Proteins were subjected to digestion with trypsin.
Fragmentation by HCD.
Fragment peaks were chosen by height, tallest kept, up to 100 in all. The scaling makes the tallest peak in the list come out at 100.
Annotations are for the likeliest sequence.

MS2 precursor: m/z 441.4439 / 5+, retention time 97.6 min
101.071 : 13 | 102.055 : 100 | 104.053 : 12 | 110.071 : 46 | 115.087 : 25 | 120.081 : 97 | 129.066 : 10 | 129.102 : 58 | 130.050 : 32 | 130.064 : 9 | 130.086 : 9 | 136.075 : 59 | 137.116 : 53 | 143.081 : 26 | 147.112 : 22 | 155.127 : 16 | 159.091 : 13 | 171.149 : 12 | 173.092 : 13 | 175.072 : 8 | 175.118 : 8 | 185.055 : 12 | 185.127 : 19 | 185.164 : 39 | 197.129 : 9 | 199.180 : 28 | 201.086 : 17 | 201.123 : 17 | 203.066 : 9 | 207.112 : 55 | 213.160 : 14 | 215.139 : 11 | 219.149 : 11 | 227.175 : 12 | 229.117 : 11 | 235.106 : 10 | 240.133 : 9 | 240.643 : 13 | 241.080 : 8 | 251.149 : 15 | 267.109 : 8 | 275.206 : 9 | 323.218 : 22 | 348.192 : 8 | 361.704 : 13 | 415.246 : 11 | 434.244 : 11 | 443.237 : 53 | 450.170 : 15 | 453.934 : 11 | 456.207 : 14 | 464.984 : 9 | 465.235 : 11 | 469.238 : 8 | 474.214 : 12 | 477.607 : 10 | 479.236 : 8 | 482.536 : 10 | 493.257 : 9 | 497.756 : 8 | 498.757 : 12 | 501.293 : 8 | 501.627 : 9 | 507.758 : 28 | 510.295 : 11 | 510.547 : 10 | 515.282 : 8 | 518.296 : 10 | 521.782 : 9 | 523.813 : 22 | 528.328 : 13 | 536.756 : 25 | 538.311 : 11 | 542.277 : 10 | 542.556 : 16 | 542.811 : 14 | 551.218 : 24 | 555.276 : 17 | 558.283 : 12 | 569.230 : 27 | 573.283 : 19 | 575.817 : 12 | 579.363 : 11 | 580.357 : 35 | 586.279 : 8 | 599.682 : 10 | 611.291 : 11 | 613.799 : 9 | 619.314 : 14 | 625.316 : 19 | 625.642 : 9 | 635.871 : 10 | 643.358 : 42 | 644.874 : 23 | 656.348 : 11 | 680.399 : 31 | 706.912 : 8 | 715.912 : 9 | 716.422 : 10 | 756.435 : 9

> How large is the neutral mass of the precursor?
That works out to 2202.183 Da: (m/z − 1.00728) × 5.

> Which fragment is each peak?
* 102.055 = a1
* 129.102 = y1-H2O
* 130.050 = b1
* 130.086 = y1-NH3
* 147.112 = y1
* 241.080 = b2-H2O
* 275.206 = y2
* 323.218 = y5++
* 453.934 = y12+++
* 456.207 = b4-H2O
* 474.214 = b4
* 477.607 = y13+++
* 501.293 = y14+++
* 501.627 = y14+++ isotope
* 523.813 = y9++
* 555.276 = b5-H2O
* 573.283 = b5
* 580.357 = y10++
* 613.799 = b12-H2O++
* 635.871 = y11-H2O++
* 644.874 = y11++
* 680.399 = y12++
* 706.912 = y13-H2O++
* 715.912 = y13++

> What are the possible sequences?
[Acetyl]-SEKSVEAAAELSAKDLKEKK
Estimated probability: 99%

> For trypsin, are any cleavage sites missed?
The chain stayed uncut after K3, K14, K17 and K19, which makes 4.

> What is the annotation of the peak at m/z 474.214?
The ion observed at m/z 474.214 is b4. It represents the first 4 residues (SEKS), charge 1+.

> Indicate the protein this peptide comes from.
Parathymosin (PTMS, P20962), residues 2 to 21.

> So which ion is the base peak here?
m/z 102.055 is a1: the first residue (S), charge 1+, minus CO.